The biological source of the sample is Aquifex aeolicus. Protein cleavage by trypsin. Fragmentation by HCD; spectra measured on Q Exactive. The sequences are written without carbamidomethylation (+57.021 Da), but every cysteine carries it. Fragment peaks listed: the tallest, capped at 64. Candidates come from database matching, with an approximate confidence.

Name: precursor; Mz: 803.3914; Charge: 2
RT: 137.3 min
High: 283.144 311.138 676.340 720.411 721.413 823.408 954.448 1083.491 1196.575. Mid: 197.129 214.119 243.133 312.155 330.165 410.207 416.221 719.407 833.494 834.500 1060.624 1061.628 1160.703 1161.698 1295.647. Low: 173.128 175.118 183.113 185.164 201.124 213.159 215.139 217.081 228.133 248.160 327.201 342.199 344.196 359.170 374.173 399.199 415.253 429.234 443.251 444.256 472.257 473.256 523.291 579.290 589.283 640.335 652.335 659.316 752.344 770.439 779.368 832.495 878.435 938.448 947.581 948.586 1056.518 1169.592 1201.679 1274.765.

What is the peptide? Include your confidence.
{"FYVLEMFPYPSGR": "99%"}

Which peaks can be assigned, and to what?
y1+ +R 175.118 | y4+ +PSG 416.221 | y5+ +Y 579.290 | y6+ +P 676.340 | y7+ +F 823.408 | y8+ +M 954.448 | y9+ +E 1083.491 | y10+ +L 1196.575 | y11+ +V 1295.647 | b2+ +FY 311.138 | b3+ +V 410.207 | b4+ +L 523.291 | b5+ +E 652.335 | y4-NH3+ 399.199 | y6-NH3+ 659.316 | a2+ 283.144 | int(VL-CO) 185.164 | int(VL) 213.159 | int(LE-CO) 215.139 | int(LE) 243.133 | int(VLE) 342.199 | int(LEM) 374.173

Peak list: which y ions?
y1, y4, y5, y6, y7, y8, y9, y10 and y11.

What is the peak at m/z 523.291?
The m/z 523.291 peak is b4+, meaning the first 4 residues (FYVL), charge 1+.